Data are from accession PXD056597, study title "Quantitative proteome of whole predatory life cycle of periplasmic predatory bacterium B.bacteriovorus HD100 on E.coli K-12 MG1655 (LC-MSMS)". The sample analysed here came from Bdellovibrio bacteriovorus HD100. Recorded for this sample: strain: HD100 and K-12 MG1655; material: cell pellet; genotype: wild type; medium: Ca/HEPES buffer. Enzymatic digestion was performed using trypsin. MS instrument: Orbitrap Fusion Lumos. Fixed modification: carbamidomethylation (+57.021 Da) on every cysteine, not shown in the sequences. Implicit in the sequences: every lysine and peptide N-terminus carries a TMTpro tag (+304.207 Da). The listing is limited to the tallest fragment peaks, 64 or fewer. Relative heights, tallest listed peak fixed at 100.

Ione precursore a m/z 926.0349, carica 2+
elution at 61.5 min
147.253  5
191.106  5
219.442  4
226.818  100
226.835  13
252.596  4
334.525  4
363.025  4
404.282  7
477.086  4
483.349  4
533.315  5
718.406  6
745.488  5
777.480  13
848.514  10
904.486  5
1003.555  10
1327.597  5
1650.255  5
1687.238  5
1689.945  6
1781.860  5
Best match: VEGQWVAPTQK (confidence 0.99)
Modified residues: only the fixed ones; Chemical formula: C72[13C]14H137N17[15N]4O23; Monoisotopic mass: 1850.0547 Da; Error: +0.3 ppm; Cleavages seen: 5 of 10; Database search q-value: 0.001; Protein: DUF4340 domain-containing protein (Bd1026, Q6MP40); Location: 202-212; Order taken from the database: E2-Q4, P8-K11
Fragment ions: [(404.282, "b1"), (718.406, "b4"), (777.480, "y4"), (848.514, "y5"), (904.486, "b5"), (1003.555, "b6")]